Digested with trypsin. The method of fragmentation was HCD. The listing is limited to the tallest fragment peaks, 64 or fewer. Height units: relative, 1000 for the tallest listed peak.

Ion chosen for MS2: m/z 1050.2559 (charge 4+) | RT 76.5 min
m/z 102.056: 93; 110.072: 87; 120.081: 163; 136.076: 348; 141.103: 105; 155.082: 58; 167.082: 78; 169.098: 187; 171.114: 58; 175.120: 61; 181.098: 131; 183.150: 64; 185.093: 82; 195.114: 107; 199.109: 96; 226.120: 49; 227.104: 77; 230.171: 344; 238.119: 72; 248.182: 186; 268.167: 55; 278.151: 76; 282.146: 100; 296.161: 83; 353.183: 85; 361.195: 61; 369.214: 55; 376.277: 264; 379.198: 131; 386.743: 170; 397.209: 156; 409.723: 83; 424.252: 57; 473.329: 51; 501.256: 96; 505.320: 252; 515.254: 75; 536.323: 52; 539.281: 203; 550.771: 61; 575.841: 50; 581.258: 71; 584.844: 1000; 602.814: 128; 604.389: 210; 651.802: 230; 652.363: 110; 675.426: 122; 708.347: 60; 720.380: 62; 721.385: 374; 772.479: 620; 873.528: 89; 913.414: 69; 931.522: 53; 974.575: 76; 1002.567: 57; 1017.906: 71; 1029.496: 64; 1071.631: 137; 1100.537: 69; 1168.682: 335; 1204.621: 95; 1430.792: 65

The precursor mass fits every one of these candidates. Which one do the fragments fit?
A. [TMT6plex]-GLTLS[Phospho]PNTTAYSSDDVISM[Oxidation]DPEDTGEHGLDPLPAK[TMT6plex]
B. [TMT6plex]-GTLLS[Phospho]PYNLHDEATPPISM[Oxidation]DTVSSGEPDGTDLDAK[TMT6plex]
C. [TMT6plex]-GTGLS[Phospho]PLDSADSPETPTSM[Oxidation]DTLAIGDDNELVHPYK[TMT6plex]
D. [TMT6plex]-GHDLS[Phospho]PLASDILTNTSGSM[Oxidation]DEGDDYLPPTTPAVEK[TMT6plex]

Answer: D ([TMT6plex]-GHDLS[Phospho]PLASDILTNTSGSM[Oxidation]DEGDDYLPPTTPAVEK[TMT6plex]).

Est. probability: 0.99
Fragment matches: 376.277 y1 +K[TMT6plex]; 505.320 y2 +E; 604.389 y3 +V; 675.426 y4 +A; 772.479 y5 +P; 386.743 y5²⁺; 873.528 y6 +T; 974.575 y7 +T; 1071.631 y8 +P; 536.323 y8²⁺; 1168.682 y9 +P; 584.844 y9²⁺; 424.252 b2 +[TMT6plex]-GH; 539.281 b3 +D; 652.363 b4 +L; 1029.496 b7 +S[Phospho]PL; 515.254 b7²⁺; 1100.537 b8 +A; 550.771 b8²⁺; 651.802 b10²⁺ +SD; 708.347 b11²⁺ +I; 575.841 y9-H2O²⁺; 721.385 b5-H3PO4; 361.195 b5-H3PO4²⁺; 409.723 b6-H3PO4²⁺; 931.522 b7-H3PO4; 1002.567 b8-H3PO4; 1204.621 b10-H3PO4; 602.814 b10-H3PO4²⁺; 1430.792 b12-H3PO4; 141.103 int(PA-CO); 169.098 int(PA); 171.114 int(AV); 181.098 int(PT-H2O); 195.114 int(PP); 199.109 int(PT); 268.167 int(PAV); 278.151 int(PPT-H2O); 296.161 int(PPT); 369.214 int(PLAS); 397.209 int(PPTT); 102.056 immonium E; 110.072 immonium H; 136.076 immonium Y; 230.171 cleaved tag